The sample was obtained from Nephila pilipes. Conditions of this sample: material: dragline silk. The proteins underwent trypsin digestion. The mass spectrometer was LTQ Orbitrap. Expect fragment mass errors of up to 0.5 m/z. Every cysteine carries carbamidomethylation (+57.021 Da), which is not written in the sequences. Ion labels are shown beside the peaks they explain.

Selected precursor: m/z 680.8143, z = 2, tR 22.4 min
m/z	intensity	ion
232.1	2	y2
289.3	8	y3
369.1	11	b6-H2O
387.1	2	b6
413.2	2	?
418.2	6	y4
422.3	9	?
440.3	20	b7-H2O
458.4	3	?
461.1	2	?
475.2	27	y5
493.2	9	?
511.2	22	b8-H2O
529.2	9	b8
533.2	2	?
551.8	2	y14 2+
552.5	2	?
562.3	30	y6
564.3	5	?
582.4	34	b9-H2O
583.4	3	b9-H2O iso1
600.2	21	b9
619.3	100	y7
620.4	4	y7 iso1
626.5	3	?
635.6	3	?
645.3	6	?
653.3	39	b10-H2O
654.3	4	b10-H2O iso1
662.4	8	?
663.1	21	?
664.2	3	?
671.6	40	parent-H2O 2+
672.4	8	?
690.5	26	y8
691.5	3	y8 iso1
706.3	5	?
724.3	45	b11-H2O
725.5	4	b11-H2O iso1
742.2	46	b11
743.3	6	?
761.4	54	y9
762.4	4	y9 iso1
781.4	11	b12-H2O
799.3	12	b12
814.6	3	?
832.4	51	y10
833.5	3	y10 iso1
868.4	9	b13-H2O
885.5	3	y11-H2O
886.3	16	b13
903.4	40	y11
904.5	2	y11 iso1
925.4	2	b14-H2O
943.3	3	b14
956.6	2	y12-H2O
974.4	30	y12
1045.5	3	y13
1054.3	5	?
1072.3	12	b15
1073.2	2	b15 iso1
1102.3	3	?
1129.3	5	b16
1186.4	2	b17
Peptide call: GGGSGAAAAAAGSGEGGR, confident
Molecular formula: C51H85N21O23 | Calculated monoisotopic mass: 1359.6127 Da | Mass error: +1.0 ppm | Cleavages seen: 14 of 17 | Protein match: Major ampullate spidroin 3B variant 1 (MaSp3B1, A0A8X6QY90) | Residues: 328-345 | Protein's organism: Nephila pilipes | Specificity: one end was not made by the enzyme